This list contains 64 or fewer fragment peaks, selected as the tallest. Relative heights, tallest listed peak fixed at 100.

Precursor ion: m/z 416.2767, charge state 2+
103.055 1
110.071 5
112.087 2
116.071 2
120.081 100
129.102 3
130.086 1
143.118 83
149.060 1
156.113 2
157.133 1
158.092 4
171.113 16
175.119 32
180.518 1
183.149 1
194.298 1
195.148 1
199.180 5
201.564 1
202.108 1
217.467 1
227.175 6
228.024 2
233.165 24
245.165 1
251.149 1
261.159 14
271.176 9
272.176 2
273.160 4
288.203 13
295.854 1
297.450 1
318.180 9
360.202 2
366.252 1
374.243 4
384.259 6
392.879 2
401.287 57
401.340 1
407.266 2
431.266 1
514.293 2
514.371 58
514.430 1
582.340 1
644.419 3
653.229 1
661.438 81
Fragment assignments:
ion	m/z
y1 +R	175.119
y2 +I	288.203
y3 +L	401.287
y4 +L	514.371
y5 +F	661.438
b2 +GI	171.113
b3 +F	318.180
b4 +L	431.266
y1-17	158.092
y2-17	271.176
y3-17	384.259
y5-17	644.419
a2	143.118
parent-18^2+	407.266
internal LL-28	199.180
internal LL	227.175
internal IF-28	233.165
internal IF	261.159
internal IFL	374.243
immonium R-17	112.087
immonium F	120.081
First choice: GIFLLIR
Reliability: medium, 65%
Alternative assignments: GLFLLLR, very low, 30%
Precursor neutral mass: 830.539 Da

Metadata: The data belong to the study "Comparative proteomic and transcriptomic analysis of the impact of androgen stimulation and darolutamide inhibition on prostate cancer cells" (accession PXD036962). The origin of the sample is Homo sapiens. Experimental condition: strain: VCaP; material: prostate cancer cell line. Protease used: trypsin. Recorded with HCD fragmentation (instrument: Q Exactive Plus).